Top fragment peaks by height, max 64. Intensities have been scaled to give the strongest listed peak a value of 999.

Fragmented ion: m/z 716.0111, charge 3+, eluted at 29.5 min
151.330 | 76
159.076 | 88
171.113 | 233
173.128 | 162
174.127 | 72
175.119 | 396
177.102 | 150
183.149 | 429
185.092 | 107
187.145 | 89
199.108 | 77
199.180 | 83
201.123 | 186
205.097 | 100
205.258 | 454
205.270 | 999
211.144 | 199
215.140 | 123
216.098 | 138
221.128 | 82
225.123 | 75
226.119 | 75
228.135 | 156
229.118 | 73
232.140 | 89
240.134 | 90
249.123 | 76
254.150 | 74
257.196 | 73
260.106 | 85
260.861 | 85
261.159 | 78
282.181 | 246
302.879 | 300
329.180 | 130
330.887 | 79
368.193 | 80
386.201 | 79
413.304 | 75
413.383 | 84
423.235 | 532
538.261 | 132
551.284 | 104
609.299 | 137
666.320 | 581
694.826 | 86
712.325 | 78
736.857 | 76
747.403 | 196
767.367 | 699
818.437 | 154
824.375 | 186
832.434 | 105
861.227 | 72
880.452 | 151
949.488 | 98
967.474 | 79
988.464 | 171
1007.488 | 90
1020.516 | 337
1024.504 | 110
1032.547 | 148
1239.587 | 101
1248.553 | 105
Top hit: GITNLC(cam)VIGGDGSLTGADTFR + a sodium ion in place of a proton (+21.982 Da) (site open)
P(correct): 90%
Protein match: ATP-dependent 6-phosphofructokinase, muscle type (Pfkm, P47857)
Location: 109-129
Matched peaks: {"171.113": "b2", "175.119": "y1", "228.135": "int IGG", "254.150": "b3-18", "329.180": "int ITN", "368.193": "b4-18", "386.201": "b4", "423.235": "y3", "538.261": "y4", "609.299": "y5", "666.320": "y6", "694.826": "y14^2+", "767.367": "y7", "824.375": "y16^2+", "880.452": "y8", "988.464": "y19^2+", "1024.504": "y10", "1248.553": "b13-18"}

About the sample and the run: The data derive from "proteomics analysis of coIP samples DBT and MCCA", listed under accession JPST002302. The sample was sourced from Mus musculus. Sample conditions: genotype: wild type; treatment: IgG control pull-down. Digestion protease: trypsin. Instrument: Q Exactive, HCD.